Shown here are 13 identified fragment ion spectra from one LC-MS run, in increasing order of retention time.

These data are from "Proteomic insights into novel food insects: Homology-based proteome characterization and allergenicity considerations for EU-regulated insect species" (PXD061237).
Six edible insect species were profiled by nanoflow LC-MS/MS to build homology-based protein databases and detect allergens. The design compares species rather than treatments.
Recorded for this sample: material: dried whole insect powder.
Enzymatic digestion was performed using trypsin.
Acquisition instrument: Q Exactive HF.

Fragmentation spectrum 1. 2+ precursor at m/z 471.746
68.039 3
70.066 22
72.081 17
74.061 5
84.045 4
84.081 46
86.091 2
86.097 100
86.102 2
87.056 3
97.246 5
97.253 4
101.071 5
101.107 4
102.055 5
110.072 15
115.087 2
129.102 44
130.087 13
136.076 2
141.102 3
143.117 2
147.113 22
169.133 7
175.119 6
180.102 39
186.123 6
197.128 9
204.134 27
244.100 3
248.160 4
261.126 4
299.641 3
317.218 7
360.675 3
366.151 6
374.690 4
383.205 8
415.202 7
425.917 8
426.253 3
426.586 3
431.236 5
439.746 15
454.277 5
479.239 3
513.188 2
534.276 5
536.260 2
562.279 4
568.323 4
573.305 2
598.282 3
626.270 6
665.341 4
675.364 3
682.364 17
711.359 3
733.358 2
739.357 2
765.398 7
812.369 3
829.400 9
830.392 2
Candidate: LM[Oxidation]NNHLGK [0.99]
Fragment ions: y1 147.113 | y2 204.134 | y3 317.218 | y4 454.277 | y5 568.323 | y6 682.364 | y7 829.400 | y7²⁺ 415.202 | b2 261.126 | b5 626.270 | b6 739.357 | y1-H2O 129.102 | y1-NH3 130.087 | y2-H2O 186.123 | y6-NH3 665.341 | y7-CH4SO 765.398 | y7-NH3 812.369 | y7-CH4SO²⁺ 383.205 | b2-CH4SO 197.128 | a6 711.359 | parent-CH4SO²⁺ 439.746 | int. NNH 366.151 | int. NNHL 479.239 | int. M[Oxidation]NNH 513.188 | imm(K-NH3) 84.081 | imm(L/I) 86.097 | imm(N) 87.056 | imm(K) 101.107 | imm(H) 110.072

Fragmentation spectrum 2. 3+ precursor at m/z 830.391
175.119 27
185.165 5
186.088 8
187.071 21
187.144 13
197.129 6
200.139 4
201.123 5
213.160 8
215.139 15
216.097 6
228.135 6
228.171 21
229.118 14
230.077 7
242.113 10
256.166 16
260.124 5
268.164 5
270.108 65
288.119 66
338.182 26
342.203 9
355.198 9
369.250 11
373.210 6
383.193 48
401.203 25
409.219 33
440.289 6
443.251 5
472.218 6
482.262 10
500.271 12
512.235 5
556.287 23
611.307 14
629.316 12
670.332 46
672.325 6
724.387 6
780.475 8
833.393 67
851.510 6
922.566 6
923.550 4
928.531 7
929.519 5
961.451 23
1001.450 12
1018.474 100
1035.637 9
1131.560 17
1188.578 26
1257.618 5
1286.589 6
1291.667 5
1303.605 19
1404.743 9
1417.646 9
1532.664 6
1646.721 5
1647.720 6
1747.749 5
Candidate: DATIVELTNDNDGLGQYNFAYR [0.99]
Fragment ions: y1 175.119 | y2 338.182 | y3 409.219 | y4 556.287 | y5 670.332 | y6 833.393 | y7 961.451 | y8 1018.474 | y9 1131.560 | y10 1188.578 | y11 1303.605 | y12 1417.646 | y13 1532.664 | y14 1646.721 | b2 187.071 | b3 288.119 | b4 401.203 | b5 500.271 | b6 629.316 | y8-NH3 1001.450 | y11-NH3 1286.589 | b3-H2O 270.108 | b4-H2O 383.193 | b5-H2O 482.262 | b6-H2O 611.307 | b7-H2O 724.387 | a3 260.124 | a4 373.210 | int. IV-CO 185.165 | int. GQ 186.088 | int. TI-CO 187.144 | int. TI-H2O 197.129 | int. VE-CO 201.123 | int. IV 213.160 | int. TI 215.139 | int. TN 216.097 | int. GLG 228.135 | int. VE 229.118 | int. ND 230.077 | int. IVE 342.203 | int. TIVE 443.251 | y14 iso1 1647.720

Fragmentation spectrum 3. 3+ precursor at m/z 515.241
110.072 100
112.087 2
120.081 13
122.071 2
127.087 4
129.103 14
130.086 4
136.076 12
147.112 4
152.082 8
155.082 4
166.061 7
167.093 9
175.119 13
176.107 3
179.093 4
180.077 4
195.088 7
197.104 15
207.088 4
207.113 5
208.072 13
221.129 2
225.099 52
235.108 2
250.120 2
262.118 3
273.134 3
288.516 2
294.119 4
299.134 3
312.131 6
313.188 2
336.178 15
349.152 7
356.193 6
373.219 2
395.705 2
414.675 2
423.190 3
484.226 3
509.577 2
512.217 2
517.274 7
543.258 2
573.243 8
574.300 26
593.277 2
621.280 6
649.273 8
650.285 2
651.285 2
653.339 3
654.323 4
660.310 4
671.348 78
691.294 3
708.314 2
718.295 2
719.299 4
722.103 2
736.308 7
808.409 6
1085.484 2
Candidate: SHSFNYHPGGSPTR [0.99]
Fragment ions: y1 175.119 | y3 373.219 | y5 517.274 | y6 574.300 | y7 671.348 | y7²⁺ 336.178 | y8 808.409 | y10²⁺ 543.258 | y12²⁺ 660.310 | b2 225.099 | b3 312.131 | b5 573.243 | b6 736.308 | y3-NH3 356.193 | y7-H2O 653.339 | y7-NH3 654.323 | y8-H2O²⁺ 395.705 | b2-H2O 207.088 | b3-H2O 294.119 | b6-H2O 718.295 | a2 197.104 | a6 708.314 | int. PG-CO 127.087 | int. PG 155.082 | int. SF-CO 207.113 | int. SF 235.108 | int. FN 262.118 | int. PGGS 299.134 | int. SFN 349.152 | int. SFNY 512.217 | imm(H) 110.072 | imm(R-NH3) 112.087 | imm(F) 120.081 | imm(Y) 136.076

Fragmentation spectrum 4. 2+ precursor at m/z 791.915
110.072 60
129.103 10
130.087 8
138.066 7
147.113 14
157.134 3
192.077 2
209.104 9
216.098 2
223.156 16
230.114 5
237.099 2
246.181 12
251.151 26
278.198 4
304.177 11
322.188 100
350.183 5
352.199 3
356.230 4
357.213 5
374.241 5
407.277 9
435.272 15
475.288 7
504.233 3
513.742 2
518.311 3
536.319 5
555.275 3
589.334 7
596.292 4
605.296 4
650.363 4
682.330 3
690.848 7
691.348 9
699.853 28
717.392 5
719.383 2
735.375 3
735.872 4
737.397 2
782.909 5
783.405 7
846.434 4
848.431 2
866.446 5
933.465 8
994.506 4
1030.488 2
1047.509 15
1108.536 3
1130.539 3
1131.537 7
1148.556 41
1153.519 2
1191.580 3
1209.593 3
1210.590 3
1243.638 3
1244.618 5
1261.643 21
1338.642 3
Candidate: LAHLTNSEQNTQVK [0.99]
Fragment ions: y1 147.113 | y2 246.181 | y3 374.241 | y4 475.288 | y5 589.334 | y6 717.392 | y7 846.434 | y8 933.465 | y9 1047.509 | y10 1148.556 | y11 1261.643 | y12²⁺ 699.853 | y13²⁺ 735.375 | b3 322.188 | b4 435.272 | b5 536.319 | b6 650.363 | b7 737.397 | b8 866.446 | b9 994.506 | b10 1108.536 | b11 1209.593 | b11²⁺ 605.296 | y1-H2O 129.103 | y1-NH3 130.087 | y3-H2O 356.230 | y3-NH3 357.213 | y9-NH3 1030.488 | y10-H2O 1130.539 | y10-NH3 1131.537 | y11-H2O 1243.638 | y11-NH3 1244.618 | y12-H2O²⁺ 690.848 | b3-H2O 304.177 | b5-H2O 518.311 | b7-H2O 719.383 | b8-H2O 848.431 | b11-H2O 1191.580 | b11-H2O²⁺ 596.292 | a2 157.134 | a4 407.277 | parent-H2O²⁺ 782.909 | parent-NH3²⁺ 783.405 | int. AH 209.104 | int. TN 216.098 | int. HL-CO 223.156 | int. TQ 230.114 | int. HL 251.151 | int. HLT 352.199 | imm(H) 110.072 | y12-H2O²⁺ iso1 691.348 | y13²⁺ iso1 735.872 | b11 iso1 1210.590

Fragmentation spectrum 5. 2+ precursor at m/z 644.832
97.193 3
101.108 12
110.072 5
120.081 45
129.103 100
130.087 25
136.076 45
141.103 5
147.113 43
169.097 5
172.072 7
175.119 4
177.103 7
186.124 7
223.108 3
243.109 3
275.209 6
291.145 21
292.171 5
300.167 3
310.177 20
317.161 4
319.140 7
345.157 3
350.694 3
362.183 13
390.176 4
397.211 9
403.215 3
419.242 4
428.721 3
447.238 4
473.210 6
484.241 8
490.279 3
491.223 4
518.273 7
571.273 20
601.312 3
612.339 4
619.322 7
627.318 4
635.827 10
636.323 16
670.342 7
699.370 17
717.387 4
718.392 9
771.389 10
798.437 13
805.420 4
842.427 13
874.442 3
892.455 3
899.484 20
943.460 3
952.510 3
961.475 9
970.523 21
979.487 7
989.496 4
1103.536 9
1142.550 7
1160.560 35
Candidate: KGGGFATVSSSYK [0.99]
Fragment ions: y1 147.113 | y2 310.177 | y3 397.211 | y4 484.241 | y5 571.273 | y6 670.342 | y7 771.389 | y8 842.427 | y9 989.496 | y11 1103.536 | y12 1160.560 | b2 186.124 | b4 300.167 | b5 447.238 | b6 518.273 | b7 619.322 | b8 718.392 | b9 805.420 | b9²⁺ 403.215 | b10 892.455 | b11 979.487 | b12 1142.550 | y1-H2O 129.103 | y1-NH3 130.087 | b2-NH3 169.097 | b7-H2O 601.312 | b8-H2O²⁺ 350.694 | b10-H2O 874.442 | b11-H2O 961.475 | a1 101.108 | a5 419.242 | a6 490.279 | parent-H2O²⁺ 635.827 | parent-NH3²⁺ 636.323 | int. GGG 172.072 | int. GGGF 319.140 | imm(F) 120.081 | imm(Y) 136.076

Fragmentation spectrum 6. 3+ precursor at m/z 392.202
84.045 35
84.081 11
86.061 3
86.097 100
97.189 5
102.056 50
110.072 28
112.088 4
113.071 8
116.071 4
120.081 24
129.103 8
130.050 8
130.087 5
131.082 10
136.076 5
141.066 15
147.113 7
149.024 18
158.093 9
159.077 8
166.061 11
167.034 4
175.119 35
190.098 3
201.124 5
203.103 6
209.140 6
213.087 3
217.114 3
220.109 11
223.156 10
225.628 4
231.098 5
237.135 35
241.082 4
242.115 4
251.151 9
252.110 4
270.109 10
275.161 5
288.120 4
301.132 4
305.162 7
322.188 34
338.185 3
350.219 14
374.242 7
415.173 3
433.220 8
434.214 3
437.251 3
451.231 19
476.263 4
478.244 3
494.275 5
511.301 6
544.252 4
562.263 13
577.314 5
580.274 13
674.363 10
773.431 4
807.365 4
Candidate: VHISGTEEFR [0.99]
Fragment ions: y1 175.119 | y2 322.188 | y3 451.231 | y4 580.274 | b2 237.135 | b3 350.219 | b4 437.251 | b5 494.275 | y1-NH3 158.093 | y2-NH3 305.162 | y3-H2O 433.220 | y3-H2O²⁺ 217.114 | y4-H2O 562.263 | y7-H2O 807.365 | b5-H2O 476.263 | b6-H2O 577.314 | a2 209.140 | int. GT-CO 131.082 | int. GT-H2O 141.066 | int. GT 159.077 | int. IS 201.124 | int. TE-CO 203.103 | int. TE-H2O 213.087 | int. HI-CO 223.156 | int. TE 231.098 | int. HI 251.151 | int. GTE-H2O 270.109 | int. GTE 288.120 | int. HIS 338.185 | imm(E-H2O) 84.045 | imm(L/I) 86.097 | imm(E) 102.056 | imm(H) 110.072 | imm(R-NH3) 112.088 | imm(F) 120.081
Probably mixed in: IGTEVYHNLK (3+), giving y1 147.113 | y3 374.242 | y4 511.301 | y5 674.363 | y6 773.431

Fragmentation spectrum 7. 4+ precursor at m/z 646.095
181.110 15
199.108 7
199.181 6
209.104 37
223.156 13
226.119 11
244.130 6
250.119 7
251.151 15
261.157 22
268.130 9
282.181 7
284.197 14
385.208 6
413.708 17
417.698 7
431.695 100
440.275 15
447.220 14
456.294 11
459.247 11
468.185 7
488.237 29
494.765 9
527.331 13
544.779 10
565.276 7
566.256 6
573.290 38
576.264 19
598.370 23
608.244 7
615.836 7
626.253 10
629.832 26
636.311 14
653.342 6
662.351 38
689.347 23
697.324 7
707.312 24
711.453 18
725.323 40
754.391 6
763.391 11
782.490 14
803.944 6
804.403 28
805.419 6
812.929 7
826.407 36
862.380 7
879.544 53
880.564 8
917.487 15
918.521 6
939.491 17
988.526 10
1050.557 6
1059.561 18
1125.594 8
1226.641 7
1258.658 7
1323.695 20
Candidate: HASGDASVHIIGLPTSVIHIEGENK [0.99]
Fragment ions: y2 261.157 | y4 447.220 | y5 576.264 | y6 689.347 | y7 826.407 | y7²⁺ 413.708 | y8 939.491 | y10 1125.594 | y11 1226.641 | y12 1323.695 | y12²⁺ 662.351 | y15²⁺ 803.944 | b2 209.104 | b5 468.185 | b7 626.253 | b8 725.323 | b9 862.380 | b9²⁺ 431.695 | b10²⁺ 488.237 | b11²⁺ 544.779 | b12²⁺ 573.290 | b13 1258.658 | b13²⁺ 629.832 | y2-NH3 244.130 | y12-H2O²⁺ 653.342 | b7-H2O 608.244 | b8-H2O 707.312 | b16-H2O²⁺ 763.391 | b17-H2O²⁺ 812.929 | a2 181.110 | a8 697.324 | int. PT 199.108 | int. HI-CO 223.156 | int. HI 251.151 | int. IIG 284.197 | int. PTSV 385.208

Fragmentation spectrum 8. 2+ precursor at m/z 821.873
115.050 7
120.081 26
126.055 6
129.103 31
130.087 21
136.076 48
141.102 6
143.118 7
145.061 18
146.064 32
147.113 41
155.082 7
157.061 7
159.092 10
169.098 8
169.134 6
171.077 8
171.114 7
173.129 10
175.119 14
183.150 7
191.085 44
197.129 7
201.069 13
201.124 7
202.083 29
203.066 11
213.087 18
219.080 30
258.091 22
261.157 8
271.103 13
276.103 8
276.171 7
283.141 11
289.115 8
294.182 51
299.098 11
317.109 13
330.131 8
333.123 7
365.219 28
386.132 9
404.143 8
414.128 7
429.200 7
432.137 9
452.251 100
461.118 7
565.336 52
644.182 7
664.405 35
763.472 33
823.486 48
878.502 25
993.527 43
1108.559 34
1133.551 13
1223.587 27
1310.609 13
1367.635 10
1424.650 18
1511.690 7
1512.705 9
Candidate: MSGGSDDDDVVISAFK [0.99]
Fragment ions: y1 147.113 | y2 294.182 | y3 365.219 | y4 452.251 | y5 565.336 | y6 664.405 | y7 763.472 | y8 878.502 | y9 993.527 | y10 1108.559 | y11 1223.587 | y12 1310.609 | y13 1367.635 | y14 1424.650 | y15 1511.690 | b2 219.080 | b3 276.103 | b4 333.123 | y1-H2O 129.103 | y1-NH3 130.087 | y2-H2O 276.171 | b2-H2O 201.069 | b3-H2O 258.091 | a2 191.085 | int. GG 115.050 | int. SG 145.061 | int. IS-CO 173.129 | int. IS 201.124 | int. SGG 202.083 | int. SD 203.066 | int. SGGS 289.115 | int. GGSD 317.109 | int. DDV 330.131 | int. DDVV 429.200 | int. DDDD 461.118 | imm(F) 120.081 | y15 iso1 1512.705

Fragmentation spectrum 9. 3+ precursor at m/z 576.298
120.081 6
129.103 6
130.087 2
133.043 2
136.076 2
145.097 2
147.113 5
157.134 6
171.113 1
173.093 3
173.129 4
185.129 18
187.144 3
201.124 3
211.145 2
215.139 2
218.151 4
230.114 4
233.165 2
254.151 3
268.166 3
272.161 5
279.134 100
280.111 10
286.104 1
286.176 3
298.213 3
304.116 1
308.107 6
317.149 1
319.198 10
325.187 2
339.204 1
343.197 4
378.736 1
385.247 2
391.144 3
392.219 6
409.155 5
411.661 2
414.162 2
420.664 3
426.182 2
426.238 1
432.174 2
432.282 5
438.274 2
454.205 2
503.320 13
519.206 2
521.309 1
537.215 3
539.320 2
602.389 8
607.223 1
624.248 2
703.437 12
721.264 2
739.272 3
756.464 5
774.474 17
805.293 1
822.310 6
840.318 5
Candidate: C[Carbamidomethyl]FTQSDTIATVALTAK [0.99]
Fragment ions: y1 147.113 | y2 218.151 | y3 319.198 | y4 432.282 | y5 503.320 | y6 602.389 | y7 703.437 | y8 774.474 | b2 308.107 | b3 409.155 | b4 537.215 | b5 624.248 | b6 739.272 | b7 840.318 | y1-H2O 129.103 | y1-NH3 130.087 | y2-NH3 201.124 | y8-H2O 756.464 | y8-H2O²⁺ 378.736 | b3-H2O 391.144 | b4-H2O 519.206 | b5-NH3 607.223 | b6-H2O 721.264 | b7-H2O 822.310 | a1 133.043 | a2 280.111 | int. AT-CO 145.097 | int. IA-CO 157.134 | int. VA 171.113 | int. AT 173.093 | int. IA 185.129 | int. TI-CO 187.144 | int. TI 215.139 | int. TQ 230.114 | int. ATV-H2O 254.151 | int. TIA-H2O 268.166 | int. ATV 272.161 | int. SDT-H2O 286.104 | int. TIA 286.176 | int. SDT 304.116 | int. TQS 317.149 | int. ATVA 343.197 | int. IATV 385.247 | int. TQSD 432.174 | imm(F) 120.081

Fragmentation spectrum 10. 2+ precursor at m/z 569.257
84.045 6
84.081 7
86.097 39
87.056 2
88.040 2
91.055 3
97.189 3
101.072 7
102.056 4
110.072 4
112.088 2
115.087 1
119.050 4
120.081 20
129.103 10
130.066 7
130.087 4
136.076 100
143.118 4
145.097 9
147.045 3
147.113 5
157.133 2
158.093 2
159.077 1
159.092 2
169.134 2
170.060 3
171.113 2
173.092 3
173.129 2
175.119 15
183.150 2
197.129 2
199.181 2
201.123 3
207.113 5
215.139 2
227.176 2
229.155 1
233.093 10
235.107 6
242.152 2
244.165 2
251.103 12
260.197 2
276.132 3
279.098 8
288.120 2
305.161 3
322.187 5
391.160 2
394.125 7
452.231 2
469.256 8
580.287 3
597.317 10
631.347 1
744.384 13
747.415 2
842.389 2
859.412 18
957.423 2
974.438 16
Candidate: YDDFQFFR [0.99]
Fragment ions: y1 175.119 | y2 322.187 | y3 469.256 | y4 597.317 | y5 744.384 | y6 859.412 | y7 974.438 | b2 279.098 | b3 394.125 | y1-NH3 158.093 | y2-NH3 305.161 | y3-NH3 452.231 | y4-NH3 580.287 | y6-NH3 842.389 | a2 251.103 | int. DFQ 391.160 | imm(Q-NH3) 84.045 | imm(D) 88.040 | imm(Q) 101.072 | imm(R-NH3) 112.088 | imm(F) 120.081 | imm(Y) 136.076

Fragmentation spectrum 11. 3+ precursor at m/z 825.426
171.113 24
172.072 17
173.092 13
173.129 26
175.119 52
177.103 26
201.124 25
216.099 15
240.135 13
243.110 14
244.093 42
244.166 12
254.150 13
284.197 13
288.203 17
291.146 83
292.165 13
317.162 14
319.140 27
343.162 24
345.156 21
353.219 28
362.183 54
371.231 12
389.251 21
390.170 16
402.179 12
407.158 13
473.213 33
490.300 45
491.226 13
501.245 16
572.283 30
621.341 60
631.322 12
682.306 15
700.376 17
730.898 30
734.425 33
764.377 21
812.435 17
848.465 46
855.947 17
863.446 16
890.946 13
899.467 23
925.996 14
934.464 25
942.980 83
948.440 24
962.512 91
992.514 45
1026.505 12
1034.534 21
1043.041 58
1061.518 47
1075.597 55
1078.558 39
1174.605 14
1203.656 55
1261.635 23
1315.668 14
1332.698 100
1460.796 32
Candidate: GGGFATVSSSYKEQLNNLMTTLR [0.99]
Fragment ions: y1 175.119 | y2 288.203 | y3 389.251 | y4 490.300 | y5 621.341 | y6 734.425 | y7 848.465 | y8 962.512 | y9 1075.597 | y10 1203.656 | y11 1332.698 | y12 1460.796 | y12²⁺ 730.898 | y13²⁺ 812.435 | y14²⁺ 855.947 | y15²⁺ 899.467 | y16²⁺ 942.980 | y17²⁺ 992.514 | y18²⁺ 1043.041 | y19²⁺ 1078.558 | b3 172.072 | b4 319.140 | b6 491.226 | y11-NH3 1315.668 | y15-NH3²⁺ 890.946 | y16-NH3²⁺ 934.464 | y18-NH3²⁺ 1034.534 | b6-H2O 473.213 | b7-H2O 572.283 | a4 291.146 | int. AT 173.092 | int. TV-CO 173.129 | int. TV 201.124 | int. YK 292.165

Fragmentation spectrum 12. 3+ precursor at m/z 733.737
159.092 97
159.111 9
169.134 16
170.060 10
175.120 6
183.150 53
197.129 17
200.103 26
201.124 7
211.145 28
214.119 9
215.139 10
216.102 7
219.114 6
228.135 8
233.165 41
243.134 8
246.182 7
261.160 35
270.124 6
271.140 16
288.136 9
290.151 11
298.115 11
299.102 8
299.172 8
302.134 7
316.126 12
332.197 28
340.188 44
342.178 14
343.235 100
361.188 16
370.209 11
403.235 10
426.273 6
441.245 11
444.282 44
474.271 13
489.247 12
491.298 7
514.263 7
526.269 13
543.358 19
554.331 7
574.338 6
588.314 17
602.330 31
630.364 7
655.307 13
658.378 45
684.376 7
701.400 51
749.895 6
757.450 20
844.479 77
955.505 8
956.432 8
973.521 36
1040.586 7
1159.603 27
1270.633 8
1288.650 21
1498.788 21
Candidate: IFAAAKVPIEWESVDVTPVK [0.99]
Fragment ions: y2 246.182 | y3 343.235 | y4 444.282 | y6 658.378 | y7 757.450 | y8 844.479 | y9 973.521 | y10 1159.603 | y11 1288.650 | y13 1498.788 | y13²⁺ 749.895 | b2 261.160 | b3 332.197 | b4 403.235 | b5 474.271 | y4-H2O 426.273 | y9-H2O 955.505 | y11-H2O 1270.633 | a2 233.165 | int. VP-CO 169.134 | int. PI-CO 183.150 | int. VP 197.129 | int. VT 201.124 | int. PI 211.145 | int. AAA 214.119 | int. IE-CO 215.139 | int. FA 219.114 | int. IE 243.134 | int. FAA 290.151 | int. SVD 302.134 | int. PIE 340.188 | int. FAAA 361.188 | int. PIEW 526.269 | int. PIEWE 655.307 | imm(W) 159.092

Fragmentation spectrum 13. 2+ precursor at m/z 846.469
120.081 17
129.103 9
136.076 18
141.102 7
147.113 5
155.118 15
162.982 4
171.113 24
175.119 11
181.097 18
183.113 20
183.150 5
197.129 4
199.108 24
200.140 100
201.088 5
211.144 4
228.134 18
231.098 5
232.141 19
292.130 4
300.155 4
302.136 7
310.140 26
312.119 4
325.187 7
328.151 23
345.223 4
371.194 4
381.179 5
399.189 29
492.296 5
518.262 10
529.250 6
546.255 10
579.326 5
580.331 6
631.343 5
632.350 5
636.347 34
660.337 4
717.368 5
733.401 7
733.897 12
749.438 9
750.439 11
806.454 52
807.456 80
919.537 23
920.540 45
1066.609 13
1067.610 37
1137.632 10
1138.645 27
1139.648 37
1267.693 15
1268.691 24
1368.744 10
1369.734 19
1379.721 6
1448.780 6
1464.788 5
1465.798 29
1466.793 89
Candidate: NLPTEAFLGIGSFIGR [0.99]
Fragment ions: y1 175.119 | y2 232.141 | y3 345.223 | y4 492.296 | y5 579.326 | y6 636.347 | y7 749.438 | y8 806.454 | y9 919.537 | y10 1066.609 | y14 1464.788 | b2 228.134 | b3 325.187 | a2 200.140 | int. GSF 292.130 | int. TEA 302.136 | int. PTE-H2O 310.140 | int. PTE 328.151 | int. PTEA 399.189 | int. PTEAF 546.255 | imm(F) 120.081